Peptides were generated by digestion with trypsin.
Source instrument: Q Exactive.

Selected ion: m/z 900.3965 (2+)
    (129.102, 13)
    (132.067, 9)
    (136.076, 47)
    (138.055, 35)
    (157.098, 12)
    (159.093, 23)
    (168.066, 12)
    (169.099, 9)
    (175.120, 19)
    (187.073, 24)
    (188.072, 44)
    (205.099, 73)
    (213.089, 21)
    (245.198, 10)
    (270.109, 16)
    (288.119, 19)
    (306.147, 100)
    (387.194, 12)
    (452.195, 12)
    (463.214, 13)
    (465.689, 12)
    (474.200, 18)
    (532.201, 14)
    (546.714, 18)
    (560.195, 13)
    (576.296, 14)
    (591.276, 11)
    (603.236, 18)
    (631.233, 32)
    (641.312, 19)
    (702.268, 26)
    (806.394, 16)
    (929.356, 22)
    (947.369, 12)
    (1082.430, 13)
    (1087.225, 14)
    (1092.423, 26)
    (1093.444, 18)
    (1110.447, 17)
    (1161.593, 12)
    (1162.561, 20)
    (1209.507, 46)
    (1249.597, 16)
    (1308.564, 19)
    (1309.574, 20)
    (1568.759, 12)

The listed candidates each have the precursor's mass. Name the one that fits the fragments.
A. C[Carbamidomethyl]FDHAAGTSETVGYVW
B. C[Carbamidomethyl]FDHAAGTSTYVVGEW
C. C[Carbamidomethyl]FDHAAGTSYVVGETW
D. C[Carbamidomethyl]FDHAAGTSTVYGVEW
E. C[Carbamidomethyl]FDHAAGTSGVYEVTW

Answer: C
b and y ions with a match: 5 for A, 5 for B, 10 for C, 5 for D and 6 for E.

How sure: 0.99
Peak labels:
205.10 y1
306.15 y2
591.28 y5
560.20 b4
631.23 b5
702.27 b6
947.37 b9
1110.45 b10
1209.51 b11
1308.56 b12
474.20 y4-H2O
929.36 b9-H2O
1092.42 b10-H2O
546.71 b10-H2O^2
532.20 a4
603.24 a5
129.10 internal VG-CO
157.10 internal VG
187.07 internal GE
270.11 internal GET-H2O
288.12 internal GET
136.08 imm Y
159.09 imm W
1309.57 b12 iso1